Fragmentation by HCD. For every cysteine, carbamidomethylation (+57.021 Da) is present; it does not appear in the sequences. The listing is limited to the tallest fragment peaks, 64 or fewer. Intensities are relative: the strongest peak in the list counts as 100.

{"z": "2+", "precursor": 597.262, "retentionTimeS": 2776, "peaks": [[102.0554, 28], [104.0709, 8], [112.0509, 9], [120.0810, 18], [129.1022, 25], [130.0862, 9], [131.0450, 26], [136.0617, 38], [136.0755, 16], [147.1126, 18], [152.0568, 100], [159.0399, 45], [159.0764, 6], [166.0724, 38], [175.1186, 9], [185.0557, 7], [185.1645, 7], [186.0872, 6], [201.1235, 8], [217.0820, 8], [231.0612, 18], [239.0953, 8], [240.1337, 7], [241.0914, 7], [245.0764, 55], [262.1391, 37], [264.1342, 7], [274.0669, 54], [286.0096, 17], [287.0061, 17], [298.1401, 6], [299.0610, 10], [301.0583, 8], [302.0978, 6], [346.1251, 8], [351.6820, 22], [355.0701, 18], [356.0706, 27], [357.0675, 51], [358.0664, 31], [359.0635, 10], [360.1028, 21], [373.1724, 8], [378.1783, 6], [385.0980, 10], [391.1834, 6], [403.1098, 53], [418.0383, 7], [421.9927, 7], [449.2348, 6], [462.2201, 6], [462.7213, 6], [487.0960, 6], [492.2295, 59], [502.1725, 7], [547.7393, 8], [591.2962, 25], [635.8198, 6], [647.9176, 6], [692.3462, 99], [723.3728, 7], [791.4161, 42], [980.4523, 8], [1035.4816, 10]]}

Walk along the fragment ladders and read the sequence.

The neutral mass of the precursor (m/z 597.262, 2+) is 1192.509 Da.

y-ion series, C-terminus onward, starting at 19.018 (water plus a proton):
y1 147.1126: +128.0948 = K
y2 262.1391: +115.0265 = D
y3 391.1834: +129.0443 = E
y4 492.2295: +101.0461 = T
y5 591.2962: +99.0667 = V
y6 692.3462: +101.0500 = T
y7 791.4161: +99.0699 = V
y9 1035.4816: +244.0655 = possibly D + E
Beyond the last y ion, up to the whole peptide (MH+): 158.04 = D with the terminal +43.01

b-ion series, N-terminus onward, starting at 1.007 (a proton):
b1 159.0399: +158.0326 = D with the terminal +43.01
b2 274.0669: +115.0270 = D
b3 403.1098: +129.0429 = E
b4 502.1725: +99.0627 = V

(carb)-DDEVTVTEDK is the matched peptide, and its calculated mass is 1192.510 Da.

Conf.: confident
Fragment ions: y1 +K = 147.1126, y2 +D = 262.1391, y3 +E = 391.1834, y4 +T = 492.2295, y5 +V = 591.2962, y6 +T = 692.3462, y7 +V = 791.4161, y9 +DE = 1035.4816, b1 +(carb)-D = 159.0399, b2 +D = 274.0669, b3 +E = 403.1098, b4 +V = 502.1725, y1-H2O = 129.1022, y1-NH3 = 130.0862, y3-H2O = 373.1724, b3-H2O = 385.0980, a1 = 131.0450, int VT = 201.1235, int DE-CO = 217.0820, int DE = 245.0764, int TED = 346.1251, imm(E) = 102.0554